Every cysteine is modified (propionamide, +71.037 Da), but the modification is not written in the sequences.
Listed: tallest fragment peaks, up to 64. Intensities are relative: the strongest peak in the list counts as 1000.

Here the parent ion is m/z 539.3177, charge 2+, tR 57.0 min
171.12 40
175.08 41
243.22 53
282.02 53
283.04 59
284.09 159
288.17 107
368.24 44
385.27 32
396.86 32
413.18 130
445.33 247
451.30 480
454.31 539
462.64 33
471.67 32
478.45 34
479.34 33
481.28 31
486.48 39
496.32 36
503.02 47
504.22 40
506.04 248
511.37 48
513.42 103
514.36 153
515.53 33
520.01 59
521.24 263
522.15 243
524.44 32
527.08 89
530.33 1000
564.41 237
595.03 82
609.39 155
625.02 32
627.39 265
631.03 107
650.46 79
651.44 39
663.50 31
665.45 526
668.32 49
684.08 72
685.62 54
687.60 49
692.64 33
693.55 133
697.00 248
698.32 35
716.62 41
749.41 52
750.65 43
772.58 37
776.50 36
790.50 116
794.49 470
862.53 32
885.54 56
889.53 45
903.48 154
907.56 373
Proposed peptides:
- GILETIYIR	very high, 99%
Mass error: -2.0 ppm
Neutral mass: 1076.621 Da
Labelled peaks:
171.12 → b2
175.08 → y1
284.09 → b3
288.17 → y2
385.27 → a4
413.18 → b4
445.33 → y7-H2O^2
451.30 → y3
454.31 → y7^2
496.32 → b5-H2O
514.36 → b5
515.53 → b5 isotope
530.33 → precursor-H2O^2
564.41 → y4
609.39 → b6-H2O
627.39 → b6
665.45 → y5
776.50 → y6-H2O
790.50 → b7
794.49 → y6
885.54 → b8-H2O
889.53 → y7-H2O
903.48 → b8
907.56 → y7

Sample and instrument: Sample details: run type: fraction series; organism: Methanosaeta and Candidatus Velamenicoccus archaeovorus (enrichment culture); material: cells; medium: methanogenic medium with limonene as carbon source; extract: 10 000 S pellet (10kS cells); fraction: gel slice 02. The digest was prepared with trypsin. Peptides were fragmented with CID and the spectra were recorded on LTQ Orbitrap Velos. Expect fragment mass errors of up to 0.5 m/z.